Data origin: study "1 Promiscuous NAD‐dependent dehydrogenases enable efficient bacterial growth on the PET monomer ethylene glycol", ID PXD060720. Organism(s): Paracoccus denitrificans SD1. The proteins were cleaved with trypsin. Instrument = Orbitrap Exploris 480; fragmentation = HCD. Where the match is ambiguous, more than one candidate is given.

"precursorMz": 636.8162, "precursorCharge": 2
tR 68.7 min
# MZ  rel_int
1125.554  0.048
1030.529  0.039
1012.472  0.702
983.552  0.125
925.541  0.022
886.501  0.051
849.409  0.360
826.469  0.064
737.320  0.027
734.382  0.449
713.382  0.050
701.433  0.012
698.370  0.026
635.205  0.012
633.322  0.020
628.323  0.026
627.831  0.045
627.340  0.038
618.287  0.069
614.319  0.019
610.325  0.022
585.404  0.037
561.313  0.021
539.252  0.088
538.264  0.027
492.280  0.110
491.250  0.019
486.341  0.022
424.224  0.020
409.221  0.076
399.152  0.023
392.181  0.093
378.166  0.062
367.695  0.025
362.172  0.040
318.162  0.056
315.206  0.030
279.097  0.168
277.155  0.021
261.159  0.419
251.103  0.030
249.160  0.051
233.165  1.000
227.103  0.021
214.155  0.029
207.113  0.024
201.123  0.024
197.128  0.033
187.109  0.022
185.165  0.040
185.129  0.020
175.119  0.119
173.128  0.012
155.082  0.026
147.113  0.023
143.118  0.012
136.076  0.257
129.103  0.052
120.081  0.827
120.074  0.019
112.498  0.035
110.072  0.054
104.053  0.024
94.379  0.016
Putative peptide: FLYDVPESFR [near certain]
Mods: none | Monoisotopic mass: 1271.6186 Da | Precursor error: -0.6 ppm | Share of listed intensity explained: 79% | From protein: FAD dependent oxidoreductase (Pden_1940, A1B3D9) | Protein's organism: Paracoccus denitrificans | Stretches of unproven order: S8-F9
What each peak is:
120.081,immonium F
136.076,immonium Y
175.119,y1
197.128,VP internal
227.103,PE internal
233.165,a2
249.160,LY-28 internal
251.103,YD-28 internal
261.159,b2
277.155,LY internal
279.097,YD internal
318.162,y5(2+)
367.695,y6(2+)
378.166,YDV internal
392.181,LYD internal
409.221,y3
424.224,b3
491.250,LYDV internal
538.264,y4
539.252,b4
618.287,y5-17
734.382,y6
849.409,y7
1012.472,y8
1125.554,y9